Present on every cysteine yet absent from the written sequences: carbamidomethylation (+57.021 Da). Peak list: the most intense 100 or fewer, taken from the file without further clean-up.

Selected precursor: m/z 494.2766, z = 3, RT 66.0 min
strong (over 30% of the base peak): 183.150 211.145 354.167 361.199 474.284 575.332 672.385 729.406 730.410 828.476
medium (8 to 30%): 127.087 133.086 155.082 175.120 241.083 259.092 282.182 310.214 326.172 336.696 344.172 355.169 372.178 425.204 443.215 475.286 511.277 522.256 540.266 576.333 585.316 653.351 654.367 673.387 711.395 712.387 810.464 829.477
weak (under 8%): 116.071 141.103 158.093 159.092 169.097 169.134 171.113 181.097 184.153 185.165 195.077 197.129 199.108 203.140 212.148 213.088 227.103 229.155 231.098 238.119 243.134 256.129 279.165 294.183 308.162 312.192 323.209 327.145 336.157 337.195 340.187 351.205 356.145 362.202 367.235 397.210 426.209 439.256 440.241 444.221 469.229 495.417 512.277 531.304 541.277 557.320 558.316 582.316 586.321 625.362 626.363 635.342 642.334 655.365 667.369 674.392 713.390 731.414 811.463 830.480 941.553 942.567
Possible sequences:
1) EELAPLVGPTLWR	confident, 99%
Modifications: none; Chemical formula: C69H109N17O19; Precursor error: -0.4 ppm; Bond coverage: 11 of 12; Neutral mass: 1479.808 Da; Stretches of unproven order: none
Ion assignments: {"127.09": "int. GP-CO", "141.10": "int. AP-CO", "155.08": "int. GP", "158.09": "y1-NH3", "159.09": "imm W", "169.10": "int. AP", "171.11": "int. PT-CO", "175.12": "y1", "181.10": "int. PT-H2O", "183.15": "int. PL-CO", "184.15": "int. PL-CO isotope", "199.11": "int. PT", "211.15": "int. PL", "212.15": "int. PL isotope", "231.10": "a2", "238.12": "int. GPT-H2O", "241.08": "b2-H2O", "243.13": "int. EL", "256.13": "int. GPT", "259.09": "b2", "279.17": "y4-H2O 2+", "282.18": "int. LAP", "294.18": "int. PTL-H2O", "310.21": "int. PLV", "312.19": "int. PTL", "336.70": "y5 2+", "337.20": "y5 2+ isotope", "344.17": "y2-NH3", "354.17": "b3-H2O", "355.17": "b3-H2O isotope", "361.20": "y2", "362.20": "y2 isotope", "367.24": "int. PLVG", "372.18": "b3", "425.20": "b4-H2O", "426.21": "b4-H2O isotope", "443.22": "b4", "444.22": "b4 isotope", "474.28": "y3", "475.29": "y3 isotope", "512.28": "a5", "522.26": "b5-H2O", "540.27": "b5", "557.32": "y4-H2O", "575.33": "y4", "576.33": "y4 isotope", "625.36": "a6", "626.36": "a6 isotope", "635.34": "b6-H2O", "653.35": "b6", "672.39": "y5", "673.39": "y5 isotope", "674.39": "y5 2nd isotope", "711.40": "y6-H2O", "712.39": "y6-NH3", "713.39": "y6-NH3 isotope", "729.41": "y6", "730.41": "y6 isotope", "731.41": "y6 2nd isotope", "810.46": "y7-H2O", "811.46": "y7-H2O isotope", "828.48": "y7", "829.48": "y7 isotope", "830.48": "y7 2nd isotope", "941.55": "y8"}

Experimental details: Sample source (organism): Homo sapiens. Protein cleavage by trypsin. Fragmentation: HCD.